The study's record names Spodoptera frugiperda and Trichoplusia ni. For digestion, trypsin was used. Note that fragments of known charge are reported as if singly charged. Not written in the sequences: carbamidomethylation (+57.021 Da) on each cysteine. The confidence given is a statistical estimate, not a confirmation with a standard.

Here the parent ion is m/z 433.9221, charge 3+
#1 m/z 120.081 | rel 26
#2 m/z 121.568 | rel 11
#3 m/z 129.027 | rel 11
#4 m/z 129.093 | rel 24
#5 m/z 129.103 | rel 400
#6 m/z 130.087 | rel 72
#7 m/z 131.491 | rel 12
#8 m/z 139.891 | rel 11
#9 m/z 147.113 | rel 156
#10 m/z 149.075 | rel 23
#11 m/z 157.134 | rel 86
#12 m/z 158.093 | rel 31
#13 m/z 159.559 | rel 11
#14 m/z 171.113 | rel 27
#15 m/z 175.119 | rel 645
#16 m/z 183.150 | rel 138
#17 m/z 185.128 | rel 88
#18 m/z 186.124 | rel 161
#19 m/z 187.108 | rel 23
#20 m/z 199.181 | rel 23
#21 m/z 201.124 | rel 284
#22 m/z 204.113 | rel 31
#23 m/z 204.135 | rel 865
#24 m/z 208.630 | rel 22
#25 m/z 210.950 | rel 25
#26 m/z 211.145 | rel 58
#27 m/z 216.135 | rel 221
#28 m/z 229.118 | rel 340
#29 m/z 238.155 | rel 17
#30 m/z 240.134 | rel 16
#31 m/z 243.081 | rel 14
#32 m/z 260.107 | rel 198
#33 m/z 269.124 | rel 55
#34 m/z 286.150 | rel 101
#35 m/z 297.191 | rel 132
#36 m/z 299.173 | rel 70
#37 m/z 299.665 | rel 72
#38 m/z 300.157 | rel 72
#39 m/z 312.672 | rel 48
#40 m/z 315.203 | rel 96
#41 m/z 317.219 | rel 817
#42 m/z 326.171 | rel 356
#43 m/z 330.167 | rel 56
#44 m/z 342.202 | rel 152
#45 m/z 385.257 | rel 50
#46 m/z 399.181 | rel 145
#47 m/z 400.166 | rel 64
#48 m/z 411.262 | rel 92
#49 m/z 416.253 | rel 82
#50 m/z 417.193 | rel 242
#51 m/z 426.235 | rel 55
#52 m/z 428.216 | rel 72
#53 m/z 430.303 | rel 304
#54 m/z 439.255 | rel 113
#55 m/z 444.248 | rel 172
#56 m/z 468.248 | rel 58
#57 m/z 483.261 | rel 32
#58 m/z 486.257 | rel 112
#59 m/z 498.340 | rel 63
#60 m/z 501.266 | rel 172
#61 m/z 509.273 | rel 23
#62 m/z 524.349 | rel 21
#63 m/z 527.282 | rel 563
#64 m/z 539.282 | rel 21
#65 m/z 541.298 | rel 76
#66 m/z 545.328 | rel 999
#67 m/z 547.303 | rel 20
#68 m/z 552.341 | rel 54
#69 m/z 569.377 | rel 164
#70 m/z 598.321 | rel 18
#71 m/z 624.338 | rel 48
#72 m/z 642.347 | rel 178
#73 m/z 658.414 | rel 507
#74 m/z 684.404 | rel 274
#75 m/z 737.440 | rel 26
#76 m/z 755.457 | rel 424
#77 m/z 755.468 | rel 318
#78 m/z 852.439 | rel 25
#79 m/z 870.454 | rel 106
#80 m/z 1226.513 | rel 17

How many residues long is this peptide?
It has 12 residues.

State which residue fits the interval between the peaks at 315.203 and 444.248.
The gap amounts to 129.045; the matching residue is glutamate (E) at residue mass 129.043.

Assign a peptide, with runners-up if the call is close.
SKVETPLDILGK [99%]

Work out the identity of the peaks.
[(129.103, "y1-H2O"), (130.087, "y1-NH3"), (147.113, "y1"), (171.113, "internal-LG"), (183.150, "internal-PL-CO"), (186.124, "y2-H2O"), (187.108, "y2-NH3"), (201.124, "internal-VE-CO"), (204.135, "y2"), (211.145, "internal-PL"), (216.135, "b2"), (229.118, "internal-VE"), (297.191, "b3-H2O"), (312.672, "b6-H2O 2+"), (315.203, "b3"), (317.219, "y3"), (326.171, "internal-PLD"), (330.167, "internal-VET"), (342.202, "internal-LDI"), (416.253, "a4"), (426.235, "b4-H2O"), (430.303, "y4"), (439.255, "internal-PLDI"), (444.248, "b4"), (527.282, "b5-H2O"), (545.328, "y5"), (552.341, "internal-PLDIL"), (624.338, "b6-H2O"), (642.347, "b6"), (658.414, "y6"), (755.468, "y7"), (870.454, "b8")]

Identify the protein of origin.
Nucleolar MIF4G domain-containing protein 1 homolog (LOC113497782, A0A7E5VY79, Trichoplusia ni), residues 68 to 79.